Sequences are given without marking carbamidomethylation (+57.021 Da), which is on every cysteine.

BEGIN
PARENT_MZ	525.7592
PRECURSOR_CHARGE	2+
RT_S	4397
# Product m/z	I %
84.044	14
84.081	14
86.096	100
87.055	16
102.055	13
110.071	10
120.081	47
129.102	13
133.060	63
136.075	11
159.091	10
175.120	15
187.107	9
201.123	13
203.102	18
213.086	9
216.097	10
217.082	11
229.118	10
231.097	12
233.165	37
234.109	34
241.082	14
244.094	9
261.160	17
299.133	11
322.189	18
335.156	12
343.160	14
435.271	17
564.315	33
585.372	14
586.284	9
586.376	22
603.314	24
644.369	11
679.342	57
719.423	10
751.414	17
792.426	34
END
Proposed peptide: EELDELFR
P(correct): 0.99
PTMs: none
Mass error: +0.9 ppm
Matched intensity: 54%
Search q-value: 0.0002
Species: Toxoplasma gondii
Observed mass: 1049.504 Da
Ions assigned: 84.04 E-H2O immonium | 86.10 L/I immonium | 102.06 a1 | 120.08 F immonium | 175.12 y1 | 201.12 LD-CO internal | 229.12 LD internal | 231.10 a2 | 233.17 LF-CO internal | 241.08 b2-H2O | 261.16 LF internal | 322.19 y2 | 435.27 y3 | 564.32 y4 | 679.34 y5 | 792.43 y6

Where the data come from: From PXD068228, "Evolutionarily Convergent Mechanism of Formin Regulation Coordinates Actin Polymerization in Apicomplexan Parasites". Organism of origin: Toxoplasma gondii ME49. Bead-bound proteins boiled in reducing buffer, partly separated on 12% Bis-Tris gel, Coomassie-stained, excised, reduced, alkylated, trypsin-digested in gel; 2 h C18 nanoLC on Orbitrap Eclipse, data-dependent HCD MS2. The peptides result from digestion with trypsin. Acquisition was done on Orbitrap Eclipse.